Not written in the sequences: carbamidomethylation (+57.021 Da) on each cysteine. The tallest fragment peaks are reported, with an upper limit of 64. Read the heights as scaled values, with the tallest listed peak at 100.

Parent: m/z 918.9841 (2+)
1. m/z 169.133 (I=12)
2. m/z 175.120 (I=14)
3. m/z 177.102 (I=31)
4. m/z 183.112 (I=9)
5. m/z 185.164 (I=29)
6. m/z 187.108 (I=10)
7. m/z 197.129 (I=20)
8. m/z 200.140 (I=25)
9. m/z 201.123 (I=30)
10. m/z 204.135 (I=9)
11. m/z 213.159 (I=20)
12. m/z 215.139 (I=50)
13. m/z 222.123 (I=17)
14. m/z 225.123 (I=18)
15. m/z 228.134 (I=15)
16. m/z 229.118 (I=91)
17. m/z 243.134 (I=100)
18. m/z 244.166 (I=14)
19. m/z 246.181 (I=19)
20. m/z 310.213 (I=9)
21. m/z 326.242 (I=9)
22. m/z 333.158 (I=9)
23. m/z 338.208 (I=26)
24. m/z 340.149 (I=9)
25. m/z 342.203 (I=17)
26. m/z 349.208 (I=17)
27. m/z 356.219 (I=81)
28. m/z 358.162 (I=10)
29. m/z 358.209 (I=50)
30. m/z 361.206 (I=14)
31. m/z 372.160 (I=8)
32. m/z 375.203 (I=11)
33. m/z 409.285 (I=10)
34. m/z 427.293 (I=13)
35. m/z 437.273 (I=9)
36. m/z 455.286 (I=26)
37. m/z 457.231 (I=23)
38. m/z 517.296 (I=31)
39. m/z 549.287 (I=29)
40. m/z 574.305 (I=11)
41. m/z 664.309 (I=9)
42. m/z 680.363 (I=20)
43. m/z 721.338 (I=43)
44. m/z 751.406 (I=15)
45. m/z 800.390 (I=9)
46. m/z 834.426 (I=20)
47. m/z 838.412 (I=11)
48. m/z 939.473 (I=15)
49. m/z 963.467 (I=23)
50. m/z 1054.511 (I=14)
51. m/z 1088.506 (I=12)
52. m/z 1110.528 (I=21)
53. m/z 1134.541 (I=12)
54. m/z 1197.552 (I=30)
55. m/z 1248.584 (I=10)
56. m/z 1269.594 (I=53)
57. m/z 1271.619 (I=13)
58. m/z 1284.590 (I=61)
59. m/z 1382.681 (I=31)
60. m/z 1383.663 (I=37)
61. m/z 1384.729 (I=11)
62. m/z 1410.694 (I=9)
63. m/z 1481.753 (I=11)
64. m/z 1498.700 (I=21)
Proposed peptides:
* ELLVISQDTSAYGVDVK - very strong, 99%
Formula: C81H133N19O29; Mass error: +1.1 ppm; Intensity explained: 38%; Bonds covered: 11 of 16; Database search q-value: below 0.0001; Taxon: Cupriavidus metallidurans; Observed mass: 1835.954 Da
Peak annotations: 246.181 y2; 361.206 y3; 517.296 y5; 680.363 y6; 751.406 y7; 939.473 y9; 1054.511 y10; 1269.594 y12; 1382.681 y13; 1481.753 y14; 243.134 b2; 356.219 b3; 455.286 b4; 225.123 b2-H2O; 338.208 b3-H2O; 437.273 b4-H2O; 215.139 a2; 427.293 a4; 326.242 internal-LLV

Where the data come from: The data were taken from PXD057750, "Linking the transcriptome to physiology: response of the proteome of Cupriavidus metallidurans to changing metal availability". The sample originates from Cupriavidus metallidurans CH34. Experimental condition: medium: Tris-buffered mineral salt medium with sodium gluconate. Digestion: trypsin. MS/MS on Orbitrap Exploris 480, fragmentation by HCD.